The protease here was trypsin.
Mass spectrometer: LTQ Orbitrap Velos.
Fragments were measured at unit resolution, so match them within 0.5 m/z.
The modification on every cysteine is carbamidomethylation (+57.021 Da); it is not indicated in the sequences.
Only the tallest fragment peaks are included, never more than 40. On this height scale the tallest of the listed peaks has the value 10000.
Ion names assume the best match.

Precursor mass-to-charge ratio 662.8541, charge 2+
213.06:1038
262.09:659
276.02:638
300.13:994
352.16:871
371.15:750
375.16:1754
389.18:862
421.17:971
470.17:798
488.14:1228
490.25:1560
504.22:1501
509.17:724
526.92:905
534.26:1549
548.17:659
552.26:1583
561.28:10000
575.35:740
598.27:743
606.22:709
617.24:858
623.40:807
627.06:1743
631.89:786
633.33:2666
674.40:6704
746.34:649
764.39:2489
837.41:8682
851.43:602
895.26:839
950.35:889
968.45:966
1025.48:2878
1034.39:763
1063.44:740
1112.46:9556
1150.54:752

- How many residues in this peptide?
  12 residues in total.

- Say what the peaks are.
  213.06 -> b2 | 262.09 -> y2 | 300.13 -> b3 | 375.16 -> y3 | 470.17 -> b5-H2O | 488.14 -> b5 | 504.22 -> y4 | 561.28 -> y5 | 606.22 -> y11++ | 633.33 -> b6-H2O | 674.40 -> y6 | 746.34 -> b7-H2O | 764.39 -> b7 | 837.41 -> y7 | 950.35 -> b9 | 968.45 -> y8 | 1025.48 -> y9 | 1063.44 -> b10 | 1112.46 -> y10 | 1150.54 -> b11

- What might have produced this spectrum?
  LVSGMYLGEISR (confidence 0.99)

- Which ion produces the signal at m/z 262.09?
  mz=262.09; ion=y2; description=the last 2 residues (SR), charge 1+